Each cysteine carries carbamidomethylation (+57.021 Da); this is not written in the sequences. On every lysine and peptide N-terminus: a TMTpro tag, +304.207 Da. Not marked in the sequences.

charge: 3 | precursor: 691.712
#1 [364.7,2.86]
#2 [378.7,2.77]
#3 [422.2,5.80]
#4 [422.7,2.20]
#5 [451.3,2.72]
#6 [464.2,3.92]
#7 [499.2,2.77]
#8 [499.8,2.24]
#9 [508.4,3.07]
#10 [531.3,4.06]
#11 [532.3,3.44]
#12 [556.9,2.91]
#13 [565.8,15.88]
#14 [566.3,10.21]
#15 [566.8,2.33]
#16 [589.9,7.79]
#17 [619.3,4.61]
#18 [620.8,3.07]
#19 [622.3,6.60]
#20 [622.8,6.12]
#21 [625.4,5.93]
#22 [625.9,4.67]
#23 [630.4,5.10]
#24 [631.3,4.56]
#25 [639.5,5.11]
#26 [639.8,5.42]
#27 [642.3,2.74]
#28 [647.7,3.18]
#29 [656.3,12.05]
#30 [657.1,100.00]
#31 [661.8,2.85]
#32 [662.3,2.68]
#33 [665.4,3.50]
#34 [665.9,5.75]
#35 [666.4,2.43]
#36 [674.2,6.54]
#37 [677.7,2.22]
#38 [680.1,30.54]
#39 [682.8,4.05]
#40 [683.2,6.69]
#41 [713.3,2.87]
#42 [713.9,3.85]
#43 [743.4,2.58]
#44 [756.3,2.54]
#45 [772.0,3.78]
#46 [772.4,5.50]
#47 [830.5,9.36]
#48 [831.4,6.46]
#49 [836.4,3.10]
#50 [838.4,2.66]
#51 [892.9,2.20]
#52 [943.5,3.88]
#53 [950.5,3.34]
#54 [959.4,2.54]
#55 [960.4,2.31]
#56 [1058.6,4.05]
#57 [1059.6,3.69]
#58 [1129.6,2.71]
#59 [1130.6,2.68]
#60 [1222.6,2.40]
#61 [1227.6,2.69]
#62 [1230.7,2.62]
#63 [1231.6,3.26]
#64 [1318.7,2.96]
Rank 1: VQSHSTADLSLVQLDR
Certainty: 0.99
Alternatives: n/a
Formula: C82[13C]7H150N24[15N]2O30
Bonds covered: 9 of 15
Protein match: Hydrolase (KY5_0428, A0A291Q1T0)
Residues: 113-128
Organism: Streptomyces formicae
Fragment matches:
y4 531.3
b8^2+ 566.3
b3 619.3
b9^2+ 622.3
y5 630.4
b10-H2O^2+ 657.1
b10^2+ 665.9
y6 743.4
y7 830.5
y7 isotope 831.4
y8 943.5
y9 1058.6
y10 1129.6
y11 1230.7

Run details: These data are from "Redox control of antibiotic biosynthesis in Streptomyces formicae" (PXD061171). The sample is from Streptomyces formicae. Experimental condition: material: whole-cell biomass; medium: SFM agar; time: 5 days growth. The digesting enzyme was trypsin. How were the spectra acquired? On Orbitrap Eclipse, using CID. Fragment tolerance: 0.5 m/z.